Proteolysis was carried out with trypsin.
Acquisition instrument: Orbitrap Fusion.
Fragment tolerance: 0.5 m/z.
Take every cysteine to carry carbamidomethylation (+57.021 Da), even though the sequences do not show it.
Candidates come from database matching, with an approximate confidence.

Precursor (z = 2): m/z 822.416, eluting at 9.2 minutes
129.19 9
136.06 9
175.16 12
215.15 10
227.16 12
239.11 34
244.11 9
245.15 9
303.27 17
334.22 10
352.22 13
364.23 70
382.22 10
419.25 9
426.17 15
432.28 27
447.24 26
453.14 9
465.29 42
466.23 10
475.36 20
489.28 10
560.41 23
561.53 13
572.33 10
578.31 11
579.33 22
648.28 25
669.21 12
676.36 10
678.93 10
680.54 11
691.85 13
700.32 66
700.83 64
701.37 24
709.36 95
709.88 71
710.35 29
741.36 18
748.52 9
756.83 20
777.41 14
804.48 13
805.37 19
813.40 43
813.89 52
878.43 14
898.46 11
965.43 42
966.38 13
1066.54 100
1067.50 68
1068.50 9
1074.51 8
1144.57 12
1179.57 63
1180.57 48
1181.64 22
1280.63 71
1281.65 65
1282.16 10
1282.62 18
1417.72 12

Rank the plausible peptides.
IIHTITSTETDEQR, near certain, 99%

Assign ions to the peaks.
175.16 y1 | 227.16 b2 | 303.27 y2 | 364.23 b3 | 432.28 y3 | 447.24 b4-H2O | 465.29 b4 | 466.23 b4 isotope | 560.41 b5-H2O | 578.31 b5 | 648.28 y5 | 709.36 y12++ | 748.52 b7-H2O | 777.41 y6 | 813.89 prec-H2O++ | 878.43 y7 | 965.43 y8 | 966.38 y8 isotope | 1066.54 y9 | 1067.50 y9 isotope | 1179.57 y10 | 1180.57 y10 isotope | 1280.63 y11 | 1281.65 y11 isotope | 1417.72 y12